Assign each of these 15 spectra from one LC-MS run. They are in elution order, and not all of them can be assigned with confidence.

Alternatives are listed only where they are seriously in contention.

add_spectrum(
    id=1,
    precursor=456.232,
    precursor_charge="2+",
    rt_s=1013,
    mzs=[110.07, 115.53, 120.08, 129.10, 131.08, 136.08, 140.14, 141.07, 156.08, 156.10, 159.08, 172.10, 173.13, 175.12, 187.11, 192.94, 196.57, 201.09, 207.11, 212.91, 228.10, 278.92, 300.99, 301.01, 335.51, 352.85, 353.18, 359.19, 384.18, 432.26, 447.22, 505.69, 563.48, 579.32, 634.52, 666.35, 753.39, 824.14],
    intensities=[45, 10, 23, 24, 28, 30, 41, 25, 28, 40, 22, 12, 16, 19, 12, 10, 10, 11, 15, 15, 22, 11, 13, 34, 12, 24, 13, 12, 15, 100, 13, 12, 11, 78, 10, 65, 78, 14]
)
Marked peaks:
- y1, 175.12
- y3, 432.26
- y4, 579.32
- y5, 666.35
- y6, 753.39
- b2, 159.08
- b2-18, 141.07
- b3-18, 228.10
- a2, 131.08
- prec-18(2+), 447.22
- imm(F), 120.08
Best candidate: GTSSFGK(+72.02)R (90%)
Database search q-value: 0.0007

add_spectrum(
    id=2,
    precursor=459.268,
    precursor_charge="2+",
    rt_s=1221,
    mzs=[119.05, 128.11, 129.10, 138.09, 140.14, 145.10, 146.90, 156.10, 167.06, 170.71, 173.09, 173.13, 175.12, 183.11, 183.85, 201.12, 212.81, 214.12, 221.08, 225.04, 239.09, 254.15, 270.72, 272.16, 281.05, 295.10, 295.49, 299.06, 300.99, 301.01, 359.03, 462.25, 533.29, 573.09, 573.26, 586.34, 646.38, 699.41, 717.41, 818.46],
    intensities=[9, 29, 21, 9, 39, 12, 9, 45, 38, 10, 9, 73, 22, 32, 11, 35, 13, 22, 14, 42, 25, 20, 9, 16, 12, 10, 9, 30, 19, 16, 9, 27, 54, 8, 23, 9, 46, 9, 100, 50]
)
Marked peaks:
- y3, 462.25
- y4, 533.29
- y5, 646.38
- y6, 717.41
- y7, 818.46
- b2, 201.12
- b3, 272.16
- y1-18, 129.10
- b2-18, 183.11
- b3-18, 254.15
- a2, 173.13
- internal-TA-28, 145.10
- internal-TA, 173.09
Best candidate: VTALAK(+72.02)DK (70%)

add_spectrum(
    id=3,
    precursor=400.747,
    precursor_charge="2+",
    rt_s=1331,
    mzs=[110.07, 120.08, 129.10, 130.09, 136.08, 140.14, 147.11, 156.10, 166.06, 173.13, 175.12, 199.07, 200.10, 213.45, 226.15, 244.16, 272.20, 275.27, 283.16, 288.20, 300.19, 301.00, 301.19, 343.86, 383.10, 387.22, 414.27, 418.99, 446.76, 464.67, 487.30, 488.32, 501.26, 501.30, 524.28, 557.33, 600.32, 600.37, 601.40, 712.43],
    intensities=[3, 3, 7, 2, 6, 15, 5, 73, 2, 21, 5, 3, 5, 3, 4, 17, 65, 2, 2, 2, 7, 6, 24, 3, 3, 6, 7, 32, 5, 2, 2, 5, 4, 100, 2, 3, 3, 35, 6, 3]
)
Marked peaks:
- y1, 147.11
- y2, 244.16
- y3, 301.19
- y4, 414.27
- y5, 501.30
- y6, 600.37
- b2, 300.19
- b3, 387.22
- b5, 557.33
- y1-18, 129.10
- y1-17, 130.09
- y2-18, 226.15
- b2-17, 283.16
- a1, 173.13
- a2, 272.20
Best candidate: K(+72.02)VSLGPK (90%)
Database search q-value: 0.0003

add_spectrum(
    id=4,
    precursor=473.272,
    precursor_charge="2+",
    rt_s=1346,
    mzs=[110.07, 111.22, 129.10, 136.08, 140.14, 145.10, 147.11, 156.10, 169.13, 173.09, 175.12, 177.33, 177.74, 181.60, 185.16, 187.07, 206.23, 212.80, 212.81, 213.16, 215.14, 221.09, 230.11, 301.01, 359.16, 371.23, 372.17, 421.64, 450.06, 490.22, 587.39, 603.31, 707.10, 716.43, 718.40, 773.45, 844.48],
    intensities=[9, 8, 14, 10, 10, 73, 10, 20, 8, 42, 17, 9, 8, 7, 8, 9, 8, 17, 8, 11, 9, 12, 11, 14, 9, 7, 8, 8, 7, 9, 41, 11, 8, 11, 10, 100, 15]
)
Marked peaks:
- y1, 175.12
- y4, 587.39
- y5, 716.43
- y6, 773.45
- y7, 844.48
- b2, 173.09
- b3, 230.11
- b4, 359.16
- a2, 145.10
- internal-LV-28, 185.16
- internal-GE, 187.07
- internal-LV, 213.16
Best candidate: TAGELVK(+72.02)R (90%)
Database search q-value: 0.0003

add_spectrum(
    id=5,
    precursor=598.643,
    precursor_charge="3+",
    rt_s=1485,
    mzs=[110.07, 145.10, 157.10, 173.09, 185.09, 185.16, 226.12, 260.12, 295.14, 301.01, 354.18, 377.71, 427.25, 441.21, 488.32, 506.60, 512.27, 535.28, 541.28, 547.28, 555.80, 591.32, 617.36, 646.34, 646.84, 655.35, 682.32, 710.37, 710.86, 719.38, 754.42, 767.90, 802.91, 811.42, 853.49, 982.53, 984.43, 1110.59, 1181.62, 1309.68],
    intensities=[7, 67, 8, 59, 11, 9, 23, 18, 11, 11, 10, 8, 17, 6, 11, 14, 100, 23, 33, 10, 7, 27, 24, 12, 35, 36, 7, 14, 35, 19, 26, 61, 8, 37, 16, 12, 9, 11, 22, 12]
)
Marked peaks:
- y3, 488.32
- y4, 617.36
- y5, 754.42
- y5(2+), 377.71
- y6, 853.49
- y6(2+), 427.25
- y7, 982.53
- y8, 1110.59
- y8(2+), 555.80
- y9, 1181.62
- y9(2+), 591.32
- y10, 1309.68
- y10(2+), 655.35
- y11(2+), 719.38
- y12(2+), 767.90
- y12(3+), 512.27
- y13(2+), 811.42
- y13(3+), 541.28
- b2, 173.09
- b3, 260.12
- y8-17(2+), 547.28
- y10-18(2+), 646.34
- y10-17(2+), 646.84
- y11-18(2+), 710.37
- y11-17(2+), 710.86
- y13-17(2+), 802.91
- a2, 145.10
- internal-SP-28, 157.10
- internal-SP, 185.09
- internal-PQ, 226.12
- internal-PQQ, 354.18
- internal-SPQQ, 441.21
- internal-PQQAQE, 682.32
- imm(H), 110.07
Best candidate: TASPQQAQEVHEK(+72.02)LR (85%)
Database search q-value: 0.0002

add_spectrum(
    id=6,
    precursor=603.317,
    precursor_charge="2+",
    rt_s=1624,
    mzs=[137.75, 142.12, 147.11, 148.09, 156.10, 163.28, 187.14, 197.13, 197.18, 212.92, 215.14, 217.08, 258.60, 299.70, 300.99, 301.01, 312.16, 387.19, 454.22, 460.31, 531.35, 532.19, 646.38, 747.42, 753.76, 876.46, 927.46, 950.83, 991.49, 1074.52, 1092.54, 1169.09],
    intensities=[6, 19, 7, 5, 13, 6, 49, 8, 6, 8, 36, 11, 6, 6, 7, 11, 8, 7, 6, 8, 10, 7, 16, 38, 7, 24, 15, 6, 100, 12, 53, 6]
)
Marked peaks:
- y1, 147.11
- y3, 460.31
- y4, 531.35
- y5, 646.38
- y6, 747.42
- y7, 876.46
- y8, 991.49
- y9, 1092.54
- b2, 215.14
- y9-18, 1074.52
- b2-18, 197.13
- b3-18, 312.16
- a2, 187.14
- internal-TD, 217.08
- internal-DAK(+72.02), 387.19
Best candidate: ITDETDAK(+72.02)LK (85%)
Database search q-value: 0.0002

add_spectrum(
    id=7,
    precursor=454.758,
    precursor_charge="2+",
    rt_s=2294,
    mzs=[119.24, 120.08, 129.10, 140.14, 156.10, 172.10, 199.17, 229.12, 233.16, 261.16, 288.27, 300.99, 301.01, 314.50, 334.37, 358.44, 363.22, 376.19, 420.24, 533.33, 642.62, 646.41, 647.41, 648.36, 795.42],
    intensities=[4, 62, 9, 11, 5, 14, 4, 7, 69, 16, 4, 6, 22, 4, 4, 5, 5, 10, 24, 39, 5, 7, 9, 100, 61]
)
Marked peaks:
- y4, 533.33
- y5, 648.36
- y6, 795.42
- b2, 261.16
- b3, 376.19
- y1-18, 129.10
- a2, 233.16
- imm(F), 120.08
Best candidate: LFDVSK(+72.02)K (75%) or LFDVSKK(+72.02) (15%)

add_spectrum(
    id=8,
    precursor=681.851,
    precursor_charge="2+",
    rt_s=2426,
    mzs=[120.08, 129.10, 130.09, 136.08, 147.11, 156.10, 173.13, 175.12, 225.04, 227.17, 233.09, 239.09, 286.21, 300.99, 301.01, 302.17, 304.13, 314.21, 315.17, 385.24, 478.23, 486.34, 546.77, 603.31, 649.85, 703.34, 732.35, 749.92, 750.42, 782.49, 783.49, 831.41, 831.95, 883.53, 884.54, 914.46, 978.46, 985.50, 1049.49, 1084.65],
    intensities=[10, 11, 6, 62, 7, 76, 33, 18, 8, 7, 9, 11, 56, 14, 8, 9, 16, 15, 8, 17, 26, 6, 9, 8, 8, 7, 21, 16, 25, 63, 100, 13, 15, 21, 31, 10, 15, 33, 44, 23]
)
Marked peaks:
- y1, 175.12
- y5, 603.31
- y6, 732.35
- y8, 978.46
- y9, 1049.49
- b2, 314.21
- b3, 385.24
- y8-64, 914.46
- y9-64, 985.50
- a1, 173.13
- a2, 286.21
- prec-64(2+), 649.85
Best candidate: K(+72.02)LAM(+15.99)VEADLER (90%)
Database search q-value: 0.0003

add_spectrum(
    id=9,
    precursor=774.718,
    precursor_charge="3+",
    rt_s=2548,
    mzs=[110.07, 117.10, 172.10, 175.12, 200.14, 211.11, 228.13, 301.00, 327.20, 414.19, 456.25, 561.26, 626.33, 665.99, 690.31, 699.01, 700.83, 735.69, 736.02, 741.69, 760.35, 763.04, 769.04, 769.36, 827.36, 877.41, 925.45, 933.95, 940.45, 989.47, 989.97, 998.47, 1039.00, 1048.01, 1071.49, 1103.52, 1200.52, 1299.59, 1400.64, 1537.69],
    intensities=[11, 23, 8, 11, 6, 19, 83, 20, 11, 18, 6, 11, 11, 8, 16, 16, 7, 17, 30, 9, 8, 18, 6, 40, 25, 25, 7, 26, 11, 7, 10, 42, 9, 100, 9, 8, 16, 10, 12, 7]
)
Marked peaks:
- y1, 175.12
- y4, 561.26
- y5, 690.31
- y6, 827.36
- y6(2+), 414.19
- y7, 940.45
- y8, 1071.49
- y9, 1200.52
- y10, 1299.59
- y11, 1400.64
- y11(2+), 700.83
- y13(2+), 877.41
- y14(2+), 933.95
- y15(2+), 998.47
- y15(3+), 665.99
- y16(2+), 1048.01
- y16(3+), 699.01
- y17(3+), 741.69
- b2, 228.13
- b3, 327.20
- b4, 456.25
- b10(2+), 626.33
- y15-18(2+), 989.47
- y15-17(2+), 989.97
- y16-18(2+), 1039.00
- y17-17(2+), 1103.52
- b2-17, 211.11
- a2, 200.14
- prec-17(3+), 769.04
- imm(H), 110.07
Best candidate: VQVELK(+72.02)H(+15.99)TVEMLHEEQER (90%)

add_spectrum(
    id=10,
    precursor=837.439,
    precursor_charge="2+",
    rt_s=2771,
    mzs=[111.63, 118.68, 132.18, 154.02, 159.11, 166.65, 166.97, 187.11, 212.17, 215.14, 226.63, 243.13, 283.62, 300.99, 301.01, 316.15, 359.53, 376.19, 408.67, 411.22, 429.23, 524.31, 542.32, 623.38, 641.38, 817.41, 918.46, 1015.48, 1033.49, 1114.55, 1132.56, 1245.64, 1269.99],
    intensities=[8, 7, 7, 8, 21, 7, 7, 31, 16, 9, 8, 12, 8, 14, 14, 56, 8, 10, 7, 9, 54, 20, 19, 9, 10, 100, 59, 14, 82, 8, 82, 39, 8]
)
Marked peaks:
- y3, 376.19
- y7, 817.41
- y8, 918.46
- y9, 1033.49
- y10, 1132.56
- y11, 1245.64
- b2, 187.11
- b3, 316.15
- b4, 429.23
- b5, 542.32
- b6, 641.38
- y9-18, 1015.48
- y10-18, 1114.55
- b4-18, 411.22
- b5-18, 524.31
- b6-18, 623.38
- a2, 159.11
- internal-EL-28, 215.14
- internal-EL, 243.13
Best candidate: SVELLVDTPGSK(+72.02)SNR (90%)
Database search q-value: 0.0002

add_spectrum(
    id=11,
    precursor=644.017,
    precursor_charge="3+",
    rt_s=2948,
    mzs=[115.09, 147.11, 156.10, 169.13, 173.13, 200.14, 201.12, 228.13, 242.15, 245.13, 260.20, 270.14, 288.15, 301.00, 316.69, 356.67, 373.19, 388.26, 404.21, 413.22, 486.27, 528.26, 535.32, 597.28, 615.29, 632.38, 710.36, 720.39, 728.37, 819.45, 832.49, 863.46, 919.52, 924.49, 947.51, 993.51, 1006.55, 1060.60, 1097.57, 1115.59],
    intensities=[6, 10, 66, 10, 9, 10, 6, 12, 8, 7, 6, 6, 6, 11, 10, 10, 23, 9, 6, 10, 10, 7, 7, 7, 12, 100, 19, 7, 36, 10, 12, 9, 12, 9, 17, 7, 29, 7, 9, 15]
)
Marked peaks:
- y1, 147.11
- y2, 260.20
- y3, 388.26
- y4, 535.32
- y5, 632.38
- y5(2+), 316.69
- y6, 832.49
- y7, 919.52
- y8, 1006.55
- b2, 228.13
- b4, 528.26
- b5, 615.29
- b6, 728.37
- b7(2+), 413.22
- b8, 924.49
- b3-18, 373.19
- b5-18, 597.28
- b6-18, 710.36
- b7-18(2+), 404.21
- b9-18, 993.51
- a2, 200.14
- internal-SL-28, 173.13
- internal-SL, 201.12
- internal-QI, 242.15
- internal-PF, 245.13
- internal-SK(+72.02)-18, 270.14
- internal-SK(+72.02), 288.15
- internal-PFQI, 486.27
Best candidate: LNYHSLPVSSK(+72.02)PFQIK (90%)
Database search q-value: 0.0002

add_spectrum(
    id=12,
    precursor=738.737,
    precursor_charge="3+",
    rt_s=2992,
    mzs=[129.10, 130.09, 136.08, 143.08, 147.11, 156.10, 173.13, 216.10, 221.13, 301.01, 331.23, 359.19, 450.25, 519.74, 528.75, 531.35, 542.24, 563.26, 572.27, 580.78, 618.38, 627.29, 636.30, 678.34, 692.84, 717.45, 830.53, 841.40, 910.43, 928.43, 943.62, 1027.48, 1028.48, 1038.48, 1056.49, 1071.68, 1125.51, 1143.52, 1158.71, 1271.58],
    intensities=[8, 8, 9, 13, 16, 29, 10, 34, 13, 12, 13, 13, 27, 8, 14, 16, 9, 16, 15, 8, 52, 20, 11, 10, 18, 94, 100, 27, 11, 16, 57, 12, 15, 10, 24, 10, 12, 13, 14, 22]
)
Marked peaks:
- y1, 147.11
- y3, 331.23
- y4, 531.35
- y5, 618.38
- y6, 717.45
- y7, 830.53
- y8, 943.62
- y9, 1071.68
- y10, 1158.71
- b2, 143.08
- b5, 450.25
- b7, 678.34
- b8, 841.40
- b9, 928.43
- b10, 1056.49
- b10(2+), 528.75
- b11, 1143.52
- b11(2+), 572.27
- b12, 1271.58
- b12(2+), 636.30
- b13(2+), 692.84
- y1-18, 129.10
- y1-17, 130.09
- b9-18, 910.43
- b10-18, 1038.48
- b10-18(2+), 519.74
- b11-18, 1125.51
- b11-18(2+), 563.26
- b12-18(2+), 627.29
- internal-SQ, 216.10
- internal-SK(+72.02)A, 359.19
- imm(Y), 136.08
Best candidate: AAAVHPMYSQSQLLVSK(+72.02)ALK (90%)
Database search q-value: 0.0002

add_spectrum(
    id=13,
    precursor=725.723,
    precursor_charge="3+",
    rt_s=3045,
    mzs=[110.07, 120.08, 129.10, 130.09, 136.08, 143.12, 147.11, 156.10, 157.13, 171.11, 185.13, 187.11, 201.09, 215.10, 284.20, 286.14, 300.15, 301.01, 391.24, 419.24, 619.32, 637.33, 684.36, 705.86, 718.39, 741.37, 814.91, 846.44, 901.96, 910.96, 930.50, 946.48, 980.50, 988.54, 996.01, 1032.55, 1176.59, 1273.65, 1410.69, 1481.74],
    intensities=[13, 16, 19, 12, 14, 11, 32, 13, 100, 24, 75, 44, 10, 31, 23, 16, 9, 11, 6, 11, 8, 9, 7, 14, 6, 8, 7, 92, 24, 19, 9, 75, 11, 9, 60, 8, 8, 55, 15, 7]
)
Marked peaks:
- y1, 147.11
- y9, 1176.59
- y10, 1273.65
- y10(2+), 637.33
- y11, 1410.69
- y11(2+), 705.86
- y12, 1481.74
- y12(2+), 741.37
- y14(2+), 846.44
- y15(2+), 910.96
- y16(2+), 946.48
- y17(2+), 996.01
- b2, 185.13
- b3, 284.20
- y1-18, 129.10
- y1-17, 130.09
- y15-18(2+), 901.96
- a2, 157.13
- internal-VA-28, 143.12
- internal-VA, 171.11
- internal-AE, 201.09
- internal-VAE, 300.15
- internal-PIAH, 419.24
- imm(H), 110.07
- imm(F), 120.08
- imm(Y), 136.08
Best candidate: AIVAEPIAHPK(+72.02)YEFAYGVK (70%)

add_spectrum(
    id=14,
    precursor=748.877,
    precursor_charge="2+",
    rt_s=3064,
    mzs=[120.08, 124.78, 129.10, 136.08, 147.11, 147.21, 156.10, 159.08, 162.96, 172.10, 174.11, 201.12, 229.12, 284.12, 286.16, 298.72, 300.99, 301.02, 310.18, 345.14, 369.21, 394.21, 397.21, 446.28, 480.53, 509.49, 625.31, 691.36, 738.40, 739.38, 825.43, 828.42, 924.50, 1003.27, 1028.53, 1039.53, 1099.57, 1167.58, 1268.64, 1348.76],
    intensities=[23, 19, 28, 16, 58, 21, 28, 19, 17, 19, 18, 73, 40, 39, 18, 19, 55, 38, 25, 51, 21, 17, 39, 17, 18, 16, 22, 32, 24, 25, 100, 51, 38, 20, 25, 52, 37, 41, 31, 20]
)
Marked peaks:
- y1, 147.11
- y2, 310.18
- y4, 625.31
- y5, 738.40
- y6, 825.43
- y7, 924.50
- y8, 1039.53
- y10, 1167.58
- y11, 1268.64
- y12(2+), 691.36
- b2, 229.12
- y1-18, 129.10
- a2, 201.12
- internal-TG, 159.08
- internal-TGAD, 345.14
- imm(Y), 136.08
Best candidate: DITGADVSLDK(+72.02)YK (90%)
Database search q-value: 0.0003

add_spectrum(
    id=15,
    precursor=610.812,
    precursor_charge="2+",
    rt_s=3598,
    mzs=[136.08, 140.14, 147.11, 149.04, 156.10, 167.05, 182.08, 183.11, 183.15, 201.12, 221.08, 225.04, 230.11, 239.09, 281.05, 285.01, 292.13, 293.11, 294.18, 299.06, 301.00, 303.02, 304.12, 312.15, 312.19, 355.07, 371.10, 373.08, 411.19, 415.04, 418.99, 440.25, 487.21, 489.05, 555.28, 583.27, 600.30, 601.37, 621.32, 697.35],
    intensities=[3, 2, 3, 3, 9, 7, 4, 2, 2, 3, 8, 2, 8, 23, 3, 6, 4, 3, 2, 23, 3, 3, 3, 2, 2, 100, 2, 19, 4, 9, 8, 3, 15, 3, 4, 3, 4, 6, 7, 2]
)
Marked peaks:
- y1, 182.08
- y3, 411.19
- y5, 621.32
- b4, 487.21
- b5, 600.30
- b6, 697.35
- y2-18, 292.13
- y2-17, 293.11
- b5-17, 583.27
- imm(Y), 136.08
Best candidate: DGNK(+72.02)IPITQY (40%)

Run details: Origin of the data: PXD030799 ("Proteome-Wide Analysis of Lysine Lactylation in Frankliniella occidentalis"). The material is from Frankliniella sp. BIOUG14947-G11. Survey of lysine lactylation across the proteome of the western flower thrips, a vector of plant viruses. Whole thrips proteins were digested and lactylated peptides were enriched with an anti-lactyllysine antibody; there are no experimental groups. Whole thrips ground in liquid nitrogen, urea lysis, TCA precipitation, trypsin digestion, anti-L-lactyllysine antibody immunoaffinity enrichment; nanoLC reversed-phase C18, 60 min gradient, Orbitrap data-dependent MS/MS (HCD). Conditions of this sample: material: whole insect; extract: anti-lactyllysine immunoaffinity enrichment. Digestion of the proteins employed trypsin. Precursors were fragmented using HCD; instrument: Q Exactive HF.